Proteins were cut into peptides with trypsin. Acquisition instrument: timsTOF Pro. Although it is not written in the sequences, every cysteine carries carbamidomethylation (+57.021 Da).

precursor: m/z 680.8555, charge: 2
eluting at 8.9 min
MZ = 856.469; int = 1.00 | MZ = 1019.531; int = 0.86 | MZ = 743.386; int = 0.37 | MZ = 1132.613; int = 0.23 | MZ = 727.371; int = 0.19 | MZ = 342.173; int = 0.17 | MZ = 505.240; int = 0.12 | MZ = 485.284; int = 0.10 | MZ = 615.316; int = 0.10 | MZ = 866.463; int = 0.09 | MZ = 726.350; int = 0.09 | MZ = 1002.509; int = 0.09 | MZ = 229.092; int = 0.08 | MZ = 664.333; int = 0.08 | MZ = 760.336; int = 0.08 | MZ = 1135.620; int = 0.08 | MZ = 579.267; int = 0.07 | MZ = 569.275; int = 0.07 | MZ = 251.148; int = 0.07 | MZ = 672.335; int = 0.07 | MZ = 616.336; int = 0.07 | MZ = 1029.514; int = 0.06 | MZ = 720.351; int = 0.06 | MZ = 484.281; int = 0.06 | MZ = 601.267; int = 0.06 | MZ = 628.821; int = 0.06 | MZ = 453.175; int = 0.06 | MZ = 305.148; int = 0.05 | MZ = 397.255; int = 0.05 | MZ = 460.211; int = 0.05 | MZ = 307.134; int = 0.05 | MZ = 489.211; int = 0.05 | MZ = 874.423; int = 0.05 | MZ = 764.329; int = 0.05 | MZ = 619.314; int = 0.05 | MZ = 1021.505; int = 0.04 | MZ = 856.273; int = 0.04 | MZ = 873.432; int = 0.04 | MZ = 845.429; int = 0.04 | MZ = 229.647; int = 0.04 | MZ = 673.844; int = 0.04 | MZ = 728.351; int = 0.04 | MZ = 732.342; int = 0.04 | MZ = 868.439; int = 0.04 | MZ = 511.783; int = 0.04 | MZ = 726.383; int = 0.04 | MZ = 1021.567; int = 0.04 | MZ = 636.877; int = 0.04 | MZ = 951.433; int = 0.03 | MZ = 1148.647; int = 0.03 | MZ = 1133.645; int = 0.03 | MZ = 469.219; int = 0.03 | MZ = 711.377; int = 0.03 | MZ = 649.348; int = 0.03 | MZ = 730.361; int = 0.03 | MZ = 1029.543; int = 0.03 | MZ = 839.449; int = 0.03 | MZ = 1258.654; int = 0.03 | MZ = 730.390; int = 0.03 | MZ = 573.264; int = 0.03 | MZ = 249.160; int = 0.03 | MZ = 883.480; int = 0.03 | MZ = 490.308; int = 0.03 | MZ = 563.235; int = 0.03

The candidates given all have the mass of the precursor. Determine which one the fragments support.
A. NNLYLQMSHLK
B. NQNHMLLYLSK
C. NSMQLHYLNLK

The answer is NNLYLQMSHLK, option A.

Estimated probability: 99%
Annotated peaks:
b2: 229.092
internal-HL: 251.148
b3: 342.173
y3: 397.255
internal-MSHL: 469.219
y4: 484.281
b4: 505.240
p-NH3 2+: 672.335
y6-NH3: 726.350
y6: 743.386
y7-NH3: 839.449
y7: 856.469
y8-NH3: 1002.509
y8: 1019.531
y9: 1132.613